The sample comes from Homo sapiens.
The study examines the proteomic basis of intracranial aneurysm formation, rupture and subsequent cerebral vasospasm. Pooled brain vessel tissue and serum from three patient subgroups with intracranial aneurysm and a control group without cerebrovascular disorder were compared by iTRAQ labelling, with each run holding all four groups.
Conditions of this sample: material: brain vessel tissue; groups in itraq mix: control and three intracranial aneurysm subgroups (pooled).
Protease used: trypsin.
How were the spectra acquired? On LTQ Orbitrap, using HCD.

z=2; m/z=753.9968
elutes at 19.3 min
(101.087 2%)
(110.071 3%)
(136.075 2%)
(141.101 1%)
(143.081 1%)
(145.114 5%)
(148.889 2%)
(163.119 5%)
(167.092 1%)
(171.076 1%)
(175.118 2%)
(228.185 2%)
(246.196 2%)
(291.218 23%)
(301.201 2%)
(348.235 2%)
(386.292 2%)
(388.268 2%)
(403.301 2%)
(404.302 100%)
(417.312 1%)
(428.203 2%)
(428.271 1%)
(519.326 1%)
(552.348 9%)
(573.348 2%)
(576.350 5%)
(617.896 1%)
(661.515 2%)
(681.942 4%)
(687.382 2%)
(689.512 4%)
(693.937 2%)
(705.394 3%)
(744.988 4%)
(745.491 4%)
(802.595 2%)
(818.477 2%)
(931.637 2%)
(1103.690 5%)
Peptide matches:
1) (+144.10)-K(+144.10)K(+144.10)LEGDLK(+144.10) (prob. 0.90)
Mods: an iTRAQ 4-plex tag on the N-terminus, an iTRAQ 4-plex tag on K1, an iTRAQ 4-plex tag on K2 and an iTRAQ 4-plex tag on K8 | Calculated monoisotopic mass: 1505.9628 Da | Precursor error: +10.8 ppm | Explained intensity: 78% | Precursor neutral mass: 1505.979 Da
Fragment matches: 291.218 (y1) | 386.292 (y2-H2O) | 404.302 (y2) | 417.312 (b1) | 519.326 (y3) | 552.348 (b6++) | 576.350 (y4) | 661.515 (a2) | 687.382 (y5-H2O) | 689.512 (b2) | 705.394 (y5) | 744.988 (prec-H2O++) | 745.491 (prec-NH3++) | 802.595 (b3) | 818.477 (y6) | 931.637 (b4) | 1103.690 (b6)